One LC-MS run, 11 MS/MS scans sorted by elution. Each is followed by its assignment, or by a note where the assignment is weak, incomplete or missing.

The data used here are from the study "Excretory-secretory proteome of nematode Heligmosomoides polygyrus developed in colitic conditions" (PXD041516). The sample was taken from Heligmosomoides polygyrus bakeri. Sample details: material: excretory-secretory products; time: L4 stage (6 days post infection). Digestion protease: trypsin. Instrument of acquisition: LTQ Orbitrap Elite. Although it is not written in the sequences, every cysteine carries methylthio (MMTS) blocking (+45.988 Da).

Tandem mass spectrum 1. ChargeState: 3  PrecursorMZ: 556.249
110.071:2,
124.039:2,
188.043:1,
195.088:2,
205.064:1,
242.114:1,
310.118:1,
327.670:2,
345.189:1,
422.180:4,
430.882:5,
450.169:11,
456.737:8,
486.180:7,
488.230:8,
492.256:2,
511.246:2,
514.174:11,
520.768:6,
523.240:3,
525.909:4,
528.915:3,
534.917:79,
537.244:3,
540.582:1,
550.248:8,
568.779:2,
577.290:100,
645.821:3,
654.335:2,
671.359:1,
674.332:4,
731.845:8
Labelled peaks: 345.189 [y3] | 671.359 [y6] | 456.737 [y9^2+] | 492.256 [y10^2+] | 520.768 [y11^2+] | 577.290 [y12^2+] | 645.821 [y13^2+] | 674.332 [y14^2+] | 731.845 [y15^2+] | 488.230 [y15^3+] | 537.244 [y16^3+] | 205.064 [b2] | 514.174 [b5] | 654.335 [y6-NH3] | 327.670 [y6-NH3^2+] | 568.779 [y12-NH3^2+] | 486.180 [a5] | 534.917 [precursor-CH4SO^3+] | 550.248 [precursor-H2O^3+] | 195.088 [internal GH] | 242.114 [internal P[Oxidation]GA] | 310.118 [internal DGH] | 110.071 [immonium H]
Plausible peptides:
1. GM[Oxidation]DGHP[Oxidation]GAP[Oxidation]GAP[Oxidation]GRP[Oxidation]GR | 75%

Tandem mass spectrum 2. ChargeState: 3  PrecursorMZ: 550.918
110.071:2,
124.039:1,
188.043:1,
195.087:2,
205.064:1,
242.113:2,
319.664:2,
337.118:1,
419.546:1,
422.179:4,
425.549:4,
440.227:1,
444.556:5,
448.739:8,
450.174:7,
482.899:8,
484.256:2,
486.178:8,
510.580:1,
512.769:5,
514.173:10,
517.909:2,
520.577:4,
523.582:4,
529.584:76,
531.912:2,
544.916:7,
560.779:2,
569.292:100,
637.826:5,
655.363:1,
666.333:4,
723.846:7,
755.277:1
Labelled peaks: 655.363 [y6] | 448.739 [y9^2+] | 484.256 [y10^2+] | 512.769 [y11^2+] | 569.292 [y12^2+] | 637.826 [y13^2+] | 666.333 [y14^2+] | 444.556 [y14^3+] | 723.846 [y15^2+] | 482.899 [y15^3+] | 531.912 [y16^3+] | 205.064 [b2] | 514.173 [b5] | 755.277 [b8] | 440.227 [y9-NH3^2+] | 560.779 [y12-NH3^2+] | 450.174 [b5-CH4SO] | 486.178 [a5] | 529.584 [precursor-CH4SO^3+] | 544.916 [precursor-H2O^3+] | 195.087 [internal GH] | 242.113 [internal P[Oxidation]GA] | 110.071 [immonium H]
Plausible peptides:
1. GM[Oxidation]DGHP[Oxidation]GAP[Oxidation]GAP[Oxidation]GRPGR | 35%
2. GM[Oxidation]DGHP[Oxidation]GAP[Oxidation]GAPGRP[Oxidation]GR | 35%
The site of the modification is ambiguous.

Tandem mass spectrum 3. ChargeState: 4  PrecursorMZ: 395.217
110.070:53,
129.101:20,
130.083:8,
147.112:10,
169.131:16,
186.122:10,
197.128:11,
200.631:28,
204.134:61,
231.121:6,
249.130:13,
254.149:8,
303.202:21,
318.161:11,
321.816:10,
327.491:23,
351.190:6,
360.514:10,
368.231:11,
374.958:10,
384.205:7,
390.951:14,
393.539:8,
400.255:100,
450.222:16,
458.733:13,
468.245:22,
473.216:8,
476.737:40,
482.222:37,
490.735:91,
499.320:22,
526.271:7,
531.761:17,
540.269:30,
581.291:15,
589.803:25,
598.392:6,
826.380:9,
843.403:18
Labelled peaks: 147.112 [y1] | 204.134 [y2] | 303.202 [y3] | 400.255 [y4] | 200.631 [y4^2+] | 499.320 [y5] | 598.392 [y6] | 368.231 [y7^2+] | 843.403 [b7] | 490.735 [b8^2+] | 327.491 [b8^3+] | 540.269 [b9^2+] | 360.514 [b9^3+] | 589.803 [b10^2+] | 393.539 [b10^3+] | 129.101 [y1-H2O] | 186.122 [y2-H2O] | 826.380 [b7-NH3] | 482.222 [b8-NH3^2+] | 531.761 [b9-NH3^2+] | 581.291 [b10-NH3^2+] | 197.128 [internal VP] | 254.149 [internal PVG] | 110.070 [immonium H]
Plausible peptides:
1. KHTM[Oxidation]ESLHVVPVGK | 70%

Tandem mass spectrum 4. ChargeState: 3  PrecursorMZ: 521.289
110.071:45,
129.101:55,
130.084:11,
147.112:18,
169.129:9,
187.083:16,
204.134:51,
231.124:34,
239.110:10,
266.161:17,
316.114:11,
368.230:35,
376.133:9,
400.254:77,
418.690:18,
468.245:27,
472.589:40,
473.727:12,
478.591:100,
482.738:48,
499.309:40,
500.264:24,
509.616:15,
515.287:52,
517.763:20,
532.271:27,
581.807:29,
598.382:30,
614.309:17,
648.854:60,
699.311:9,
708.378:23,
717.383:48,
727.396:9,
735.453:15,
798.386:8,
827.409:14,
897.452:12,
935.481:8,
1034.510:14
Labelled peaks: 147.112 [y1] | 204.134 [y2] | 400.254 [y4] | 735.453 [y7] | 368.230 [y7^2+] | 648.854 [y12^2+] | 717.383 [y13^2+] | 478.591 [y13^3+] | 266.161 [b2] | 827.409 [b7] | 482.738 [b8^2+] | 532.271 [b9^2+] | 581.807 [b10^2+] | 708.378 [b13^2+] | 129.101 [y1-H2O] | 515.287 [precursor-H2O^3+] | 110.071 [immonium H]
Plausible peptides:
1. KHTMESLHVVPVGK | 75%

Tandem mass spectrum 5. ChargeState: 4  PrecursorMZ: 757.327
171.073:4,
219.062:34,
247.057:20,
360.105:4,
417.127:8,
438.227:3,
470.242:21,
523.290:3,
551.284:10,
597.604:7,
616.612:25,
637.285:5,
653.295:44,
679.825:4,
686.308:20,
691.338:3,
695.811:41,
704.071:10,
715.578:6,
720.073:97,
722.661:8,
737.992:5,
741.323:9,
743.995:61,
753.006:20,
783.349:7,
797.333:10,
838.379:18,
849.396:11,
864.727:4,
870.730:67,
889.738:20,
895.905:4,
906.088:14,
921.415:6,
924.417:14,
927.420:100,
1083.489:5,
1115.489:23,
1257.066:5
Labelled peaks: 470.242 [y9^2+] | 686.308 [y13^2+] | 783.349 [y15^2+] | 895.905 [y17^2+] | 597.604 [y17^3+] | 924.417 [y18^2+] | 616.612 [y18^3+] | 1115.489 [y22^2+] | 743.995 [y22^3+] | 1257.066 [y25^2+] | 838.379 [y25^3+] | 870.730 [y26^3+] | 889.738 [y27^3+] | 927.420 [y28^3+] | 247.057 [b2] | 360.105 [b3] | 417.127 [b4] | 797.333 [b8] | 1083.489 [y22-CH4SO^2+] | 219.062 [a2] | 551.284 [internal P[Oxidation]GPP[Oxidation]GL]
Plausible peptides:
1. CPP[Oxidation]GPP[Oxidation]GLP[Oxidation]GPDGPQGHP[Oxidation]GM[Oxidation]DGRP[Oxidation]GNP[Oxidation]GPR | 30%

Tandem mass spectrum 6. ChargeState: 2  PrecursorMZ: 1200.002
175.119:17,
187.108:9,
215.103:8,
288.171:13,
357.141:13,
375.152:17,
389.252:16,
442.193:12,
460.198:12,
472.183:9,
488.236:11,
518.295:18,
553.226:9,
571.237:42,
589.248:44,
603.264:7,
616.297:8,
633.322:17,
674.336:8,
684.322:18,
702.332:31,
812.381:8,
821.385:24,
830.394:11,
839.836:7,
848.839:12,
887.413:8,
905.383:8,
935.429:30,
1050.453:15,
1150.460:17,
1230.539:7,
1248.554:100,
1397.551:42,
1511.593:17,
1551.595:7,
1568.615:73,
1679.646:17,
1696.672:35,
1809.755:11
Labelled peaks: 175.119 [y1] | 389.252 [y3] | 518.295 [y4] | 633.322 [y5] | 821.385 [y7] | 935.429 [y8] | 1050.453 [y9] | 1248.554 [y11] | 1397.551 [y12] | 1511.593 [y13] | 1568.615 [y14] | 1696.672 [y15] | 848.839 [y15^2+] | 1809.755 [y16] | 905.383 [y16^2+] | 215.103 [b2] | 589.248 [b6] | 702.332 [b7] | 830.394 [b8] | 887.413 [b9] | 1150.460 [b11] | 616.297 [y5-NH3] | 1230.539 [y11-H2O] | 1551.595 [y14-NH3] | 1679.646 [y15-NH3] | 839.836 [y15-H2O^2+] | 442.193 [b5-H2O] | 571.237 [b6-H2O] | 684.322 [b7-H2O] | 812.381 [b8-H2O] | 187.108 [a2] | 674.336 [a7] | 375.152 [internal SGTE]
Plausible peptides:
1. DVSGTEIQGNCPTDNGMDETIR at M+1 | 99%
Molecular formula: C93H152N28O40S3; Backbone bonds with an ion: 14 of 21; Protein's organism: Heligmosomoides polygyrus

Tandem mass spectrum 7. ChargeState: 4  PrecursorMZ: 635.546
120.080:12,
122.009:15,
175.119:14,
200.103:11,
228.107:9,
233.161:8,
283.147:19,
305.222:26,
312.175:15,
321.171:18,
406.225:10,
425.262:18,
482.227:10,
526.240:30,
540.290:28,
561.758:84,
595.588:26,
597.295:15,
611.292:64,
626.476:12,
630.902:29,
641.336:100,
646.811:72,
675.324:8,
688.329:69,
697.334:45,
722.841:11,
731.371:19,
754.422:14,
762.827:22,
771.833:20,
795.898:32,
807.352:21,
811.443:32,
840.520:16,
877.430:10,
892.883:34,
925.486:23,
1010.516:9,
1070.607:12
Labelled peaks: 175.119 [y1] | 312.175 [y2] | 425.262 [y3] | 540.290 [y4] | 641.336 [y5] | 321.171 [y5^2+] | 754.422 [y6] | 811.443 [y7] | 406.225 [y7^2+] | 925.486 [y8] | 526.240 [b9^2+] | 561.758 [b10^2+] | 611.292 [b11^2+] | 646.811 [b12^2+] | 697.334 [b13^2+] | 771.833 [b14^2+] | 807.352 [b15^2+] | 892.883 [b17^2+] | 595.588 [b17^3+] | 688.329 [b13-H2O^2+] | 762.827 [b14-H2O^2+]
Plausible peptides:
1. SNWRPHGSEAVATCANGLTDIHR at M+1 | 75%
2. SNWRPHGSEAVATCAN[Deamidated]GLTDIHR | 15%
Deamidation and a 13C precursor both add about 1 Da.
Protein's organism: Heligmosomoides polygyrus

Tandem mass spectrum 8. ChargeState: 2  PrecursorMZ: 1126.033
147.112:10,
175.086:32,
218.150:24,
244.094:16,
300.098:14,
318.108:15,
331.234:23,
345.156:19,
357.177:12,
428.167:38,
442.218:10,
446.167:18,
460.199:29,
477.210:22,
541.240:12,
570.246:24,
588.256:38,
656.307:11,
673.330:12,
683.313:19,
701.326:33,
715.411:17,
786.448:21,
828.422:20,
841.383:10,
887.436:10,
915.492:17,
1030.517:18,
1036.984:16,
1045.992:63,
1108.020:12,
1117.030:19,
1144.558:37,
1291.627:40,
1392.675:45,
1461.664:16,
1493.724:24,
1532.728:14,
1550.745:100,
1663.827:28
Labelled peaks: 147.112 [y1] | 218.150 [y2] | 331.234 [y3] | 715.411 [y6] | 786.448 [y7] | 915.492 [y8] | 1030.517 [y9] | 1144.558 [y10] | 1291.627 [y11] | 1392.675 [y12] | 1493.724 [y13] | 1550.745 [y14] | 1663.827 [y15] | 345.156 [b3] | 701.326 [b6] | 1532.728 [y14-H2O] | 887.436 [y16-H2O^2+] | 1045.992 [y18-H2O^2+] | 683.313 [b6-H2O] | 841.383 [b8-H2O] | 673.330 [a6] | 1117.030 [precursor-H2O^2+] | 244.094 [internal DQ] | 318.108 [internal W[Oxidation]D] | 357.177 [internal DQL] | 446.167 [internal W[Oxidation]DQ]
Plausible peptides:
1. AAW[Oxidation]DQLGTTFNDEAQQQLAK | 70%

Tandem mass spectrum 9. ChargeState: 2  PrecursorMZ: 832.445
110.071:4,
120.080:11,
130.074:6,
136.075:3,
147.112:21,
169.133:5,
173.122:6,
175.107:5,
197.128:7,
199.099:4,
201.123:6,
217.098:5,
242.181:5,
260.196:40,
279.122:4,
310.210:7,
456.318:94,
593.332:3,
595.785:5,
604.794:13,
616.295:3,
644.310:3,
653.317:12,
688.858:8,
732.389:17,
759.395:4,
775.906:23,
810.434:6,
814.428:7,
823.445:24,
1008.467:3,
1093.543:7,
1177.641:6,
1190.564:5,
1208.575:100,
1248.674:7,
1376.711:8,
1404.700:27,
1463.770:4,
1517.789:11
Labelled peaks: 147.112 [y1] | 260.196 [y2] | 456.318 [y4] | 593.332 [y5] | 1177.641 [y10] | 1248.674 [y11] | 1463.770 [y14] | 732.389 [y14^2+] | 775.906 [y15^2+] | 201.123 [b2] | 616.295 [b7] | 1208.575 [b12] | 1404.700 [b14] | 1517.789 [b15] | 1190.564 [b12-H2O] | 1376.711 [a14] | 823.445 [precursor-H2O^2+] | 169.133 [internal PV-CO] | 197.128 [internal PV] | 310.210 [internal PVL]
Plausible peptides:
1. LSGGTAELTQIDPVLK plus a sodium ion in place of a proton (+21.982 Da), site not determined | 90%
Protein's organism: Heligmosomoides polygyrus

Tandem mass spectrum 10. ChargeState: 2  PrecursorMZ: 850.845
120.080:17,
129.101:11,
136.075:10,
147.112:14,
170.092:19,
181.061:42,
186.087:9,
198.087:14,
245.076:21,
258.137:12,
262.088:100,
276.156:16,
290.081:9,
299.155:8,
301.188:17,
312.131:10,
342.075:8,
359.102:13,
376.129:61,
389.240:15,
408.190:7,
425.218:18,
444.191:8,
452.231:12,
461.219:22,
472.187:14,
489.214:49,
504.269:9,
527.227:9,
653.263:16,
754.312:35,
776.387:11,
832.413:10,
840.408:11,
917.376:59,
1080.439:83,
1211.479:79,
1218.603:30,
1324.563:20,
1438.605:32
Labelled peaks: 147.112 [y1] | 276.156 [y2] | 389.240 [y3] | 504.269 [y4] | 653.263 [y5] | 754.312 [y6] | 917.376 [y7] | 1080.439 [y8] | 1211.479 [y9] | 1324.563 [y10] | 1438.605 [y11] | 262.088 [b2] | 376.129 [b3] | 489.214 [b4] | 129.101 [y1-H2O] | 198.087 [b2-CH4SO] | 312.131 [b3-CH4SO] | 359.102 [b3-NH3] | 472.187 [b4-NH3] | 461.219 [a4] | 136.075 [immonium Y]
Plausible peptides:
1. NM[Oxidation]NLMYYTCDIEK at M+1 | 99%
Molecular formula: C71H110N16O24S4; Backbone bonds with an ion: 11 of 12; Protein's organism: Heligmosomoides polygyrus

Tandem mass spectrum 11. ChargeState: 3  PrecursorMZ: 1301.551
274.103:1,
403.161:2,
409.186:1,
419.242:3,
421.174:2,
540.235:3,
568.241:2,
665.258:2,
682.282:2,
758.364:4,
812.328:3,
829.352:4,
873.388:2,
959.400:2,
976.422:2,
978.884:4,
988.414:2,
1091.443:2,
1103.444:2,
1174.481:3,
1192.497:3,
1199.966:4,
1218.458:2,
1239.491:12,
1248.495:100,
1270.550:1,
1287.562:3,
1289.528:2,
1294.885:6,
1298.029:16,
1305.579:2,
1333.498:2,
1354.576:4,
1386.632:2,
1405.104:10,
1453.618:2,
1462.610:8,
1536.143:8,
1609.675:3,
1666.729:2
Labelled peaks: 419.242 [y3] | 758.364 [y6] | 873.388 [y7] | 988.414 [y8] | 1103.444 [y9] | 1218.458 [y10] | 1333.498 [y11] | 978.884 [y16^2+] | 1199.966 [y20^2+] | 1248.495 [y21^2+] | 1298.029 [y22^2+] | 1354.576 [y23^2+] | 1405.104 [y24^2+] | 1462.610 [y25^2+] | 1536.143 [y26^2+] | 1609.675 [y27^2+] | 274.103 [b3] | 421.174 [b4] | 568.241 [b5] | 682.282 [b6] | 829.352 [b7] | 976.422 [b8] | 1091.443 [b9] | 1192.497 [b10] | 1305.579 [b11] | 1239.491 [y21-H2O^2+] | 1289.528 [y22-NH3^2+] | 1453.618 [y25-H2O^2+] | 403.161 [b4-H2O] | 665.258 [b6-NH3] | 812.328 [b7-NH3] | 959.400 [b8-NH3] | 1174.481 [b10-H2O] | 1287.562 [b11-H2O] | 1386.632 [b12-H2O] | 409.186 [internal FFN]
Plausible peptides:
1. ADSFFNFFDTIVPPTEDHKNEDDDDDDSHDLMR at M+3 | 99%
Molecular formula: C167H235N43O64S; Backbone bonds with an ion: 19 of 32; Protein's organism: Heligmosomoides polygyrus